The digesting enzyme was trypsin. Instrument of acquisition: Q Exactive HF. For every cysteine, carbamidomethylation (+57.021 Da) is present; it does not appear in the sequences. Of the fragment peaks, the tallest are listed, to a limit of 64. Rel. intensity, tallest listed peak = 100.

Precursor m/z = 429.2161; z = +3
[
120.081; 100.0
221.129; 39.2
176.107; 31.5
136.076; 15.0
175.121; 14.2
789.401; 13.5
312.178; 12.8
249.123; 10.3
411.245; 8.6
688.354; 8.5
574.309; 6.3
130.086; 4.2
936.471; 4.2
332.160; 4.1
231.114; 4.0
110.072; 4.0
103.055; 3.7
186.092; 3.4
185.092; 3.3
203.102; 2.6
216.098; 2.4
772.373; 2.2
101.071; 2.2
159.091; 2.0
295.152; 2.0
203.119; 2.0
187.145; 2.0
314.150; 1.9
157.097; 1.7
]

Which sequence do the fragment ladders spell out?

From precursor m/z 429.2161 and charge 3+, the neutral mass comes to 1284.626 Da.

The y ladder begins at 19.018 (water plus a proton) and is read from the C-terminus:
y1 175.121: +156.103 = R
y2 312.178: +137.057 = H
y3 411.245: +99.067 = V
y4 574.309: +163.064 = Y
y5 688.354: +114.045 = N
y6 789.401: +101.047 = T
y7 936.471: +147.070 = F
From the end of the y ladder to the whole peptide (MH+): 349.16 = unidentified residues

That gives [349.16]FTNYVHR; these steps do not settle the rest.

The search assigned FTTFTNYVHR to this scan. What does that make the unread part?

FTT accounts for the 349.16 gap (calc. 349.164).
Its calculated mass is 1284.625 Da, and the precursor gives 1284.626.

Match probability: 99%
Peak identities: 110.072 [imm. H], 120.081 [imm. F], 136.076 [imm. Y], 175.121 [y1], 185.092 [TT-H2O internal], 203.102 [TT internal], 216.098 [TN internal], 221.129 [a2], 231.114 [b2-H2O], 249.123 [b2], 295.152 [y2-NH3], 312.178 [y2], 332.160 [b3-H2O], 411.245 [y3], 574.309 [y4], 688.354 [y5], 772.373 [y6-NH3], 789.401 [y6], 936.471 [y7]